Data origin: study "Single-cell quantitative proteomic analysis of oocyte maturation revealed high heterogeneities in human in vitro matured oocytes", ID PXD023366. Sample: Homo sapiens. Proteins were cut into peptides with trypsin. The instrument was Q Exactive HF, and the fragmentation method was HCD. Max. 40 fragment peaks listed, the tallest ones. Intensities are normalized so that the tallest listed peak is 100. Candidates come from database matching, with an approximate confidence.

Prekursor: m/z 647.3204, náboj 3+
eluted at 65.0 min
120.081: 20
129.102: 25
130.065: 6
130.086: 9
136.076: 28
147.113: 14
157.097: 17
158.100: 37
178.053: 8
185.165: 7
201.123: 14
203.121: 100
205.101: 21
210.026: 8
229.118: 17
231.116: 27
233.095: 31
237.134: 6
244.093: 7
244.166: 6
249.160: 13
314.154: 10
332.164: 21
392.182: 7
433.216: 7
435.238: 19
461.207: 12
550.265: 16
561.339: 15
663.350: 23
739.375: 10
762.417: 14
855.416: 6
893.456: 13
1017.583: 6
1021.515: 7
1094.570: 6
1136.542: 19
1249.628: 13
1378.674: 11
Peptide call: MVTMVEIDQMVIDGCKK (high)
Intensity explained: 70%; Bond coverage: 13 of 16; From protein: Spermine synthase (SMS, P52788); Taxon: Homo sapiens; Observed mass: 1938.939 Da; Residues whose order the peaks leave open: M1-V2, G14-K16
Labelled peaks:
147.113  y1 +K
435.238  y4 +GCK
550.265  y5 +D
663.350  y6 +I
762.417  y7 +V
893.456  y8 +M
1021.515  y9 +Q
1136.542  y10 +D
1249.628  y11 +I
1378.674  y12 +E
739.375  y13++ +V
855.416  y15++ +TM
231.116  b2 +MV
332.164  b3 +T
129.102  y1-H2O
130.086  y1-NH3
314.154  b3-H2O
203.121  a2
201.123  internal VT
205.101  internal TM-CO
229.118  internal VE
233.095  internal TM
244.093  internal DQ
461.207  internal TMVE